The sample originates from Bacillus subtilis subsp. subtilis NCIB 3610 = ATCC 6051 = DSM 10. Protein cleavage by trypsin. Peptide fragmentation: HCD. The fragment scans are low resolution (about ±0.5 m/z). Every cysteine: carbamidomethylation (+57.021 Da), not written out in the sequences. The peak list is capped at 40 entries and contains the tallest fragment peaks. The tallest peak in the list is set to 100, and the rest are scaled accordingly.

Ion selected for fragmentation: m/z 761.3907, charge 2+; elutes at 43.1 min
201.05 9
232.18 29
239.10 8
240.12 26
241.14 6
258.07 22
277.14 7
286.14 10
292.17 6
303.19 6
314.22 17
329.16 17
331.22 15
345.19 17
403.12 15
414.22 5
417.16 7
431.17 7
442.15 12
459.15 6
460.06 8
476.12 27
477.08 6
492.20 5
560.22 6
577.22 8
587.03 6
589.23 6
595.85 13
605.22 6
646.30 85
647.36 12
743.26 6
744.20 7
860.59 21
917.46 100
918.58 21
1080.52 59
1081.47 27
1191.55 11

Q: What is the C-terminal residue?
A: Arginine (R).

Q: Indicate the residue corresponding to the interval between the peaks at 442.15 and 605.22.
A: Gap: 163.07 | Match: tyrosine (Y) | Residue mass: 163.06

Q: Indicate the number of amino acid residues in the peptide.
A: The peptide is 14 residues long.

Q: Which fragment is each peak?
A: 232.18 is y2, 345.19 is y3, 476.12 is y4, 589.23 is y5, 646.30 is y6, 860.59 is y8, 917.46 is y9, 1080.52 is y10, 314.22 is b3, 442.15 is b4, 605.22 is b5, 1191.55 is y11-NH3, 595.85 is y11-H2O 2+, 286.14 is a3, 414.22 is a4, 577.22 is a5, 477.08 is y4 M+1, 647.36 is y6 M+1, 918.58 is y9 M+1, 1081.47 is y10 M+1

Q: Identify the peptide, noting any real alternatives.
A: {"LAEQYGVDGIMIGR": "99%"}

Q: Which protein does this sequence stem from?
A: Probable tRNA-dihydrouridine synthase 2 (dus2, O31546), residues 220 to 233.

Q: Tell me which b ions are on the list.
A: b3, b4 and b5.

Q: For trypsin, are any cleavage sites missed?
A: None were missed.